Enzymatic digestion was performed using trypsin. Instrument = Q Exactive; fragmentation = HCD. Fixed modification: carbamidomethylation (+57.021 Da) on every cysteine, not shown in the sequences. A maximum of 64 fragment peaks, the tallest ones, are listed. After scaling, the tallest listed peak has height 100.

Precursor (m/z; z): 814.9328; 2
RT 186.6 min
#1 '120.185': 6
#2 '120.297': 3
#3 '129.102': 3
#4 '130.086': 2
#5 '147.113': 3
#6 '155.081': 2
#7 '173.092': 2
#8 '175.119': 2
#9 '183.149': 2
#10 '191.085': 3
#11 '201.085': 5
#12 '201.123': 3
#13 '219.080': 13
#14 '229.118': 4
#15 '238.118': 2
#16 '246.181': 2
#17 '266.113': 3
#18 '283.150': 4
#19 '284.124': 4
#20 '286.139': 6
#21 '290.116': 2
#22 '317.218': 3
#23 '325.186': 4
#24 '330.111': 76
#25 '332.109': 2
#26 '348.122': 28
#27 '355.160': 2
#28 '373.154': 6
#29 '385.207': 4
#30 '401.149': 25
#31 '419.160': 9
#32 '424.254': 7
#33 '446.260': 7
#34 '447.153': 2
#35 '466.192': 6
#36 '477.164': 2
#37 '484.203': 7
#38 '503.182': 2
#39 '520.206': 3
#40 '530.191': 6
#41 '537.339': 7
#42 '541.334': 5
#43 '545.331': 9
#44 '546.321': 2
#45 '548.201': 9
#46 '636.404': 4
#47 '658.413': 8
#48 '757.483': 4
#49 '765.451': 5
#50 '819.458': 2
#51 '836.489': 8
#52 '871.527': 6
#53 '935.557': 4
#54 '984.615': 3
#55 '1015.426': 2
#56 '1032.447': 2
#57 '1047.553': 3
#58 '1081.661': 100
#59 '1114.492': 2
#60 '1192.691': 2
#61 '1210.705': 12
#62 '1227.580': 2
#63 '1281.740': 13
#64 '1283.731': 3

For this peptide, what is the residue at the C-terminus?
Lysine, written K.

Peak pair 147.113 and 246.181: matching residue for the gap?
A residue mass of 99.068, that of valine (V), matches the observed gap of 99.068.

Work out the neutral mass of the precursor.
Take the m/z, subtract 1.00728, multiply what remains by 2, and you get 1627.851 Da.

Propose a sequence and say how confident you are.
EAM[Oxidation]AEPLNVIVEAVK - 99%

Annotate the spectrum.
147.113 (y_1+), 246.181 (y_2+), 317.218 (y_3+), 446.260 (y_4+), 545.331 (y_5+), 658.413 (y_6+), 757.483 (y_7+), 871.527 (y_8+), 984.615 (y_9+), 1081.661 (y_10+), 541.334 (y_10++), 1210.705 (y_11+), 1281.740 (y_12+), 201.085 (b_2+), 348.122 (b_3+), 419.160 (b_4+), 548.201 (b_5+), 129.102 (y_1-H2O+), 130.086 (y_1-NH3+), 1192.691 (y_11-H2O+), 284.124 (b_3-CH4SO+), 330.111 (b_3-H2O+), 355.160 (b_4-CH4SO+), 401.149 (b_4-H2O+), 484.203 (b_5-CH4SO+), 530.191 (b_5-H2O+), 173.092 (a_2+), 520.206 (a_5+), 191.085 (internal-AM[Oxidation]-CO), 201.123 (internal-VE-CO), 219.080 (internal-AM[Oxidation]), 229.118 (internal-VE), 290.116 (internal-AM[Oxidation]A), 325.186 (internal-PLN), 424.254 (internal-PLNV), 537.339 (internal-PLNVI), 636.404 (internal-PLNVIV)

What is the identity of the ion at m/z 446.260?
The peak at m/z 446.260 is assigned to y_4+, which represents the last 4 residues (EAVK), charge 1+.

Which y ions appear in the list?
y1, y2, y3, y4, y5, y6, y7, y8, y9, y10, y11 and y12.

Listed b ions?
b2, b3, b4 and b5.